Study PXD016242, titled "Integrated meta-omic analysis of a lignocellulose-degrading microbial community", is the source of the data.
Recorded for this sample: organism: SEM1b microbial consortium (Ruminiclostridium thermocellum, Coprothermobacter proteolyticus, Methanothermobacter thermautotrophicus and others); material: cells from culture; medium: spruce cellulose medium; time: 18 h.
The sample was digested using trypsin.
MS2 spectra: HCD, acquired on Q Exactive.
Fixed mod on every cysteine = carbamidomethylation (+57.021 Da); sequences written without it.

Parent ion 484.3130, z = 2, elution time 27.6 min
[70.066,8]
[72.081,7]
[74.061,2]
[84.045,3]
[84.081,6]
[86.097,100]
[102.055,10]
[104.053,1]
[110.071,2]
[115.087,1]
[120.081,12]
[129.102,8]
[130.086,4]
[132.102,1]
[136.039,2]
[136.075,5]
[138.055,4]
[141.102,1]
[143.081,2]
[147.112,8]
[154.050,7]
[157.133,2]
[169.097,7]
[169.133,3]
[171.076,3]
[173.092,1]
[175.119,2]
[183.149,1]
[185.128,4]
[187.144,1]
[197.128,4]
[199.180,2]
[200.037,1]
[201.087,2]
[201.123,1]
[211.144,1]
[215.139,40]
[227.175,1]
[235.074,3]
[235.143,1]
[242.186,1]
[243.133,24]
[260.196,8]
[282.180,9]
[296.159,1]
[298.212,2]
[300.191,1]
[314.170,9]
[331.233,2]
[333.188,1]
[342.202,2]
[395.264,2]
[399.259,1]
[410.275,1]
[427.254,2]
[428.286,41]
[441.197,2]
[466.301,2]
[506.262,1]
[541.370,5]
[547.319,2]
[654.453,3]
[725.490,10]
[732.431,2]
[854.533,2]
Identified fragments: y1 +K = 147.112; y2 +L = 260.196; y3 +A = 331.233; y4 +P = 428.286; y5 +I = 541.370; y6 +L = 654.453; y7 +A = 725.490; y8 +E = 854.533; b2 +LE = 243.133; b3 +A = 314.170; b4 +L = 427.254; y1-H2O = 129.102; y1-NH3 = 130.086; y2-H2O = 242.186; y4-H2O = 410.275; b3-H2O = 296.159; a2 = 215.139; a4 = 399.259; internal PA-CO = 141.102; internal AL-CO = 157.133; internal PA = 169.097; internal EA-CO = 173.092; internal IP-CO = 183.149; internal AL = 185.128; internal LI-CO = 199.180; internal EA = 201.087; internal IP = 211.144; internal LI = 227.175; internal IPA = 282.180; internal ALI = 298.212; internal ALIP = 395.264; imm(P) = 70.066; imm(E-H2O) = 84.045; imm(K-NH3) = 84.081; imm(L/I) = 86.097; imm(E) = 102.055
Possible peptides: {"LEALIPALK": 0.99}
Modified residues: none | Elemental formula: C46H82N10O12 | Error: +0.1 ppm | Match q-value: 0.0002 | From protein: Amidohydrolase (Cst_c26610, L7VTC2) | Position in protein: 216-224 | Measured neutral mass: 966.611 Da